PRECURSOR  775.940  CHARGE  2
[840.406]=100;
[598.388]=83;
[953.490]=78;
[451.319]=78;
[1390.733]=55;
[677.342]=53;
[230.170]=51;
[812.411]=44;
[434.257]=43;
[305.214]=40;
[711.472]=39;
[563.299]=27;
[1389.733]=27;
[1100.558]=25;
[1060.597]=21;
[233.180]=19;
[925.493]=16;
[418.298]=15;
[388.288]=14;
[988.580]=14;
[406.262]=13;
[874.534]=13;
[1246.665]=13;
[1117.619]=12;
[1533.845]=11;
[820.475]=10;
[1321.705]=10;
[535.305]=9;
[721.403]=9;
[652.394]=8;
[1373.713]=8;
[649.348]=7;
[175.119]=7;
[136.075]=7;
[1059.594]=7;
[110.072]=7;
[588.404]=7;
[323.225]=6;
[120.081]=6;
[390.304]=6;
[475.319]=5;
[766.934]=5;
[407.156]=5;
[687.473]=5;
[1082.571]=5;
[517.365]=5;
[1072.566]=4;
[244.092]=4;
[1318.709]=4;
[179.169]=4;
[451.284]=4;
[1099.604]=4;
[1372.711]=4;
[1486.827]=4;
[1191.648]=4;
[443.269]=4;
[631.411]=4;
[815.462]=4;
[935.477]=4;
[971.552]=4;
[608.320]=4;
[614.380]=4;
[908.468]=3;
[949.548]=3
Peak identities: 451.319 y1 +K[+304.2071] | 598.388 y2 +F | 711.472 y3 +I | 874.534 y4 +Y | 988.580 y5 +N | 1117.619 y6 +E | 434.257 b1 +[+304.2071]-E | 563.299 b2 +E | 677.342 b3 +N | 840.406 b4 +Y | 953.490 b5 +I | 1100.558 b6 +F | 971.552 y5-NH3 | 1099.604 y6-H2O | 935.477 b5-H2O | 406.262 a1 | 535.305 a2 | 649.348 a3 | 812.411 a4 | 925.493 a5 | 1072.566 a6 | 766.934 p-H2O++ | 244.092 internal EN | 407.156 internal ENY | 120.081 F immonium | 136.075 Y immonium | 305.214 whole tag
First choice: [+304.2071]-EENYIFK[+304.2071] 0.99
Modified residues: a TMTpro tag on the N-terminus and a TMTpro tag on K7; Molecular formula: C60[13C]14H113N11[15N]4O20; Theoretical neutral mass: 1549.8637 Da; Explained intensity: 66%; Backbone bonds with an ion: 6 of 6; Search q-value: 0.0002; Stretches of unproven order: none

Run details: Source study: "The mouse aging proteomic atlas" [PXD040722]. Derived from Mus musculus. Sample conditions: strain: C57BL/6J; genotype: wild type; mixed in run: ages 6, 15, 24 and 30 months. Digestion protease: trypsin. Data were collected on Orbitrap Fusion Lumos.